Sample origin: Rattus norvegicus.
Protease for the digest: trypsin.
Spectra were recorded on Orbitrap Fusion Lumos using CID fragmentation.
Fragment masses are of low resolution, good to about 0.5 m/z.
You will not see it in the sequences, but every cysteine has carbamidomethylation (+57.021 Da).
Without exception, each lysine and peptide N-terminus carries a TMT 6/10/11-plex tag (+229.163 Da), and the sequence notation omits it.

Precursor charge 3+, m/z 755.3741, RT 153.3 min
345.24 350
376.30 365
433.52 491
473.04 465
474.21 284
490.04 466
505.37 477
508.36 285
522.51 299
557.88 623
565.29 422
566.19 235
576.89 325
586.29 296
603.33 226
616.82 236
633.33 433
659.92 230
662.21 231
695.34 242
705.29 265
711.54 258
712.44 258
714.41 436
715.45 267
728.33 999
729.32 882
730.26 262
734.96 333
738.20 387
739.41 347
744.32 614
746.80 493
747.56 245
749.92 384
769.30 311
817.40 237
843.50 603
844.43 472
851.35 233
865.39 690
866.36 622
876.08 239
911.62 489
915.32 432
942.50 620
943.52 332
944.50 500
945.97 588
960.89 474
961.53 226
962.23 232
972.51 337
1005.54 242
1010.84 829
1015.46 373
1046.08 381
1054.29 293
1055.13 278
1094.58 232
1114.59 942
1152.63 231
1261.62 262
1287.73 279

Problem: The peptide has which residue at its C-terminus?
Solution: Arginine (R)

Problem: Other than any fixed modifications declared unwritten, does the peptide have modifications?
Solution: Negative.

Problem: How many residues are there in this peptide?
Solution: Residue count: 16.

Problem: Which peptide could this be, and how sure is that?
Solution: QDLQEVTQDLHYENFR (0.99)

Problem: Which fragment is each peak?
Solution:
- b7^2, 522.51
- y4, 565.29
- b3 or b8^2, 586.29
- y10^2, 662.21
- y11^2, 711.54
- b4, 714.41
- y5, 728.33
- b11^2, 769.30
- b5, 843.50
- y6, 865.39
- b13^2, 915.32
- b6, 942.50
- b6+i, 943.52
- y7-NH3, 961.53

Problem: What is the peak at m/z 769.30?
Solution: m/z 769.30 is b11^2: the first 11 residues (QDLQEVTQDLH), charge 2+.